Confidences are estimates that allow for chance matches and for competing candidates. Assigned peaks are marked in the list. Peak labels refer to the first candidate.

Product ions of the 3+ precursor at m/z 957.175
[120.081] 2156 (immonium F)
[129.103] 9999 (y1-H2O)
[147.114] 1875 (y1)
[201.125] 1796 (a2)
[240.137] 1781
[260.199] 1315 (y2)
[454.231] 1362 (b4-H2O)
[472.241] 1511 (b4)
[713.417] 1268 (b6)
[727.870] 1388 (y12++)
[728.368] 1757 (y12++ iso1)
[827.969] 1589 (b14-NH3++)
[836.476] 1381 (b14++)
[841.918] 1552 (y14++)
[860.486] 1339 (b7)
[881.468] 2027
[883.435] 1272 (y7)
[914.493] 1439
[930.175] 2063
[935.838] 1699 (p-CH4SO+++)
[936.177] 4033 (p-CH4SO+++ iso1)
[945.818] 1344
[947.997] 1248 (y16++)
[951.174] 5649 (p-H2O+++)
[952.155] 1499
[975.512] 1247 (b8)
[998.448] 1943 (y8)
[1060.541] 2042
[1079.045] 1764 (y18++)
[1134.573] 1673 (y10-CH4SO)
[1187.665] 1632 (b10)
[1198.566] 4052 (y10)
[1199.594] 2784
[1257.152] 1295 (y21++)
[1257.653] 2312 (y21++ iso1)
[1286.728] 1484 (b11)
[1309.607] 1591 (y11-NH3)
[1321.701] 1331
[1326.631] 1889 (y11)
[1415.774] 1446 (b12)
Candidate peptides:
  EVKDKIFDLVVEKQSIDVM[Oxidation]DDFLK: very strong
Modifications: oxidation on M19 | Chemical formula: C129H209N29O42S | Protein: Uncharacterized protein (SAMN02745219_03056, A0A1M6L4V5) | Location: 71-94 | Measured neutral mass: 2868.503 Da

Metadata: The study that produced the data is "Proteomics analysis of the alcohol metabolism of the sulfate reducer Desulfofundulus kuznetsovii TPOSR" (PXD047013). The biological source of the sample is Desulfofundulus sp. TPOSR. Recorded for this sample: strain: TPOSR (DSM 110707); genome: GCF_011393055.1; material: cells; treatment: lactate (20 mM) as electron donor; time: mid-exponential phase. The digesting enzyme was trypsin. Tandem mass spectra were obtained on Orbitrap Exploris 480 by means of HCD fragmentation.